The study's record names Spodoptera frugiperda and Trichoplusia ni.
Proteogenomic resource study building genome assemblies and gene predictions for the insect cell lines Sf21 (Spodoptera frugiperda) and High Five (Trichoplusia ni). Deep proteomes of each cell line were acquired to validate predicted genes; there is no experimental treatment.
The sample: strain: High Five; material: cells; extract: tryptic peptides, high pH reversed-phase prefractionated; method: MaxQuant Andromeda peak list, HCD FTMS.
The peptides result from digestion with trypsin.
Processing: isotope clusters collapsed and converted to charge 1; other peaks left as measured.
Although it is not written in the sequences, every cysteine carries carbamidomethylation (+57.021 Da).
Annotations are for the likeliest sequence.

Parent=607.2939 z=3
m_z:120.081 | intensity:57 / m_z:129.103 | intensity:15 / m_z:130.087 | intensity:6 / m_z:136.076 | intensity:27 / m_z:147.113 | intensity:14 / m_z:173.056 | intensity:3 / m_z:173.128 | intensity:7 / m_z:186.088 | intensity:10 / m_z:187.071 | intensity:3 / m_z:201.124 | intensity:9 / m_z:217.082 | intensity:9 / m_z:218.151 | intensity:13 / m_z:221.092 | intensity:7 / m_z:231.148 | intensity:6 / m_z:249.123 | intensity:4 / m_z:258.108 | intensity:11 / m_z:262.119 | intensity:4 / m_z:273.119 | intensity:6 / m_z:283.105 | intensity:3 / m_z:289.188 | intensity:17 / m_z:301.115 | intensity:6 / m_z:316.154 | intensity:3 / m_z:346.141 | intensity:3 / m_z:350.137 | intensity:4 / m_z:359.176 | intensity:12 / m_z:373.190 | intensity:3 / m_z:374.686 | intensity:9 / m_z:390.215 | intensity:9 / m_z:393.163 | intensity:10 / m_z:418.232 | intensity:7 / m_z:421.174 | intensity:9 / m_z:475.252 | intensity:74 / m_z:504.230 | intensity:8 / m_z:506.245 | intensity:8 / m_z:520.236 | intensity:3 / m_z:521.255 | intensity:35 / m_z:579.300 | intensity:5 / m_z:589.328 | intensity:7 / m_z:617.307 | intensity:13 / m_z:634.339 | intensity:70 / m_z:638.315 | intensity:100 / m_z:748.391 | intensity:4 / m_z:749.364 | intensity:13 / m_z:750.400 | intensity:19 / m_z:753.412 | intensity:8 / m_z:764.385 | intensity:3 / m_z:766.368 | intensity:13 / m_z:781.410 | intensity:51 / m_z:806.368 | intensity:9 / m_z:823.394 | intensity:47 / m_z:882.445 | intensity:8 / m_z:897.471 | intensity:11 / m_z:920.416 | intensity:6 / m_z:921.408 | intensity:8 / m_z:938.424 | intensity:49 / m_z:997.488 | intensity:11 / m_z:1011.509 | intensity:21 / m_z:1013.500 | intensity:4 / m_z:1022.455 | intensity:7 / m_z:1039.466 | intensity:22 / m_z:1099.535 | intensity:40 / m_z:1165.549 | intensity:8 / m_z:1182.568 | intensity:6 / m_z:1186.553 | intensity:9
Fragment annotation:
147.113 y1+ +K
218.151 y2+ +A
289.188 y3+ +A
418.232 y4+ +E
475.252 y5+ +G
638.315 y6+ +Y
766.368 y7+ +Q
823.394 y8+ +G
938.424 y9+ +N[Deamidated]
1039.466 y10+ +T
520.236 y10++
1186.553 y11+ +F
390.215 b3+ +KFN
521.255 b4+ +M
634.339 b5+ +L
781.410 b6+ +F
882.445 b7+ +T
997.488 b8+ +N[Deamidated]
1182.568 b10+ +GQ
129.103 y1-H2O+
130.087 y1-NH3+
201.124 y2-NH3+
374.686 y7-H2O++
806.368 y8-NH3+
920.416 y9-H2O+
921.408 y9-NH3+
1022.455 y10-NH3+
373.190 b3-NH3+
504.230 b4-NH3+
617.307 b5-NH3+
764.385 b6-NH3+
1165.549 b10-NH3+
753.412 a6+
173.056 internal N[Deamidated]G
186.088 internal GQ
187.071 internal GE
217.082 internal TN[Deamidated]
221.092 internal YG
249.123 internal FT
258.108 internal GEA
262.119 internal FN
301.115 internal N[Deamidated]GQ
350.137 internal YGE
359.176 internal NML
393.163 internal FNM
421.174 internal FTN[Deamidated]G
506.245 internal FNML
120.081 immonium F
136.076 immonium Y
Proposed sequence: KFNMLFTN[Deamidated]GQYGEAAK (confidence 99%)
Molecular formula: C82H122N20O25S; Calculated mass: 1818.8611 Da; Bonds covered: 13 of 15; Precursor neutral mass: 1818.860 Da